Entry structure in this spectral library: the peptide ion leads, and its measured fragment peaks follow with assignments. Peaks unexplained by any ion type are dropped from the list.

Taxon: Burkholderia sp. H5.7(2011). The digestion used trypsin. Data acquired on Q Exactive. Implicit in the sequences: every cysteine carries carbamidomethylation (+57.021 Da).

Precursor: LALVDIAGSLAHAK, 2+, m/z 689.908
(110.072,5) "imm(H)"
(129.102,73) "y1-H2O"
(130.088,9) "y1-NH3"
(147.113,14) "y1"
(157.133,24) "a2"
(185.128,67) "b2"
(185.164,21) "int. LV-CO"
(201.124,5) "y2-NH3"
(213.159,14) "int. LV"
(218.149,5) "y2"
(284.199,4) "int. ALV"
(298.212,57) "b3"
(328.188,21) "int. LVD"
(355.206,27) "y3"
(399.223,15) "int. ALVD"
(426.247,11) "y4"
(512.307,16) "b5"
(541.301,4) "y11²⁺"
(626.359,4) "y6"
(683.383,53) "y7"
(754.420,77) "y8"
(867.503,34) "y9"
(982.532,100) "y10"
(1081.600,35) "y11"
(1194.672,10) "y12"
Conf.: confident, 99%